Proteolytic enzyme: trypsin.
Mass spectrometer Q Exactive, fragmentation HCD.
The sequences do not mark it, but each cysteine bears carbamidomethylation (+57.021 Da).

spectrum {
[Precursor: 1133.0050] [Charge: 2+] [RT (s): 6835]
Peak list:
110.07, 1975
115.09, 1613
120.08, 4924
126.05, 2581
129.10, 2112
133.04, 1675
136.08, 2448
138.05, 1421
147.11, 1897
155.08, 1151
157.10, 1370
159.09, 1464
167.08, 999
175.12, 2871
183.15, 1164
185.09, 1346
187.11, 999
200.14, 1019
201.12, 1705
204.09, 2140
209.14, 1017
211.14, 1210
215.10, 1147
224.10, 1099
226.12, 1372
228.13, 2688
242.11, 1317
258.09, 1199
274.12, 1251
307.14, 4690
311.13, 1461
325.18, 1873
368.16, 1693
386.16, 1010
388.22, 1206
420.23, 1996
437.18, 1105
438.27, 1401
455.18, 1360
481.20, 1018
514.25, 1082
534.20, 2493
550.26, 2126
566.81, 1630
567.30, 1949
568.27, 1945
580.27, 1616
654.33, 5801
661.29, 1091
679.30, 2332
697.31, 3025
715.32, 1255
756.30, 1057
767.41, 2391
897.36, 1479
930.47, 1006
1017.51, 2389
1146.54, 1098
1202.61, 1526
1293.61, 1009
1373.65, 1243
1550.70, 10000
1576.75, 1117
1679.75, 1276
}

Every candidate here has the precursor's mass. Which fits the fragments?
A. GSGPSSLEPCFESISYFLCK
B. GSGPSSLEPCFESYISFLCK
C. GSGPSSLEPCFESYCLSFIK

Final answer: B, GSGPSSLEPCFESYISFLCK.

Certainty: 98%
Ion assignments: y12 at 1550.70, y5 at 654.33, imm. F at 120.08, y2 at 307.14, b8-H2O at 697.31, internal EPCF at 534.20, imm. Y at 136.08, y6 at 767.41, y8 at 1017.51, y4-NH3 at 550.26, y1-H2O at 129.10, y3 at 420.23, y4 at 567.30, b7-H2O at 568.27, y1 at 147.11, internal SL at 201.12, b5-H2O at 368.16, imm. C(cam) at 133.04, internal PS-CO at 157.10, b6-H2O at 455.18, internal PS at 185.09, internal SGP at 242.11, y13 at 1679.75, b8 at 715.32, internal LC at 274.12, internal PC at 258.09, internal GP at 155.08, internal SGP-H2O at 224.10, y9 at 1146.54, internal PSSLE at 514.25, b5 at 386.16, y10 at 1293.61, y7 at 930.47, internal PS-H2O at 167.08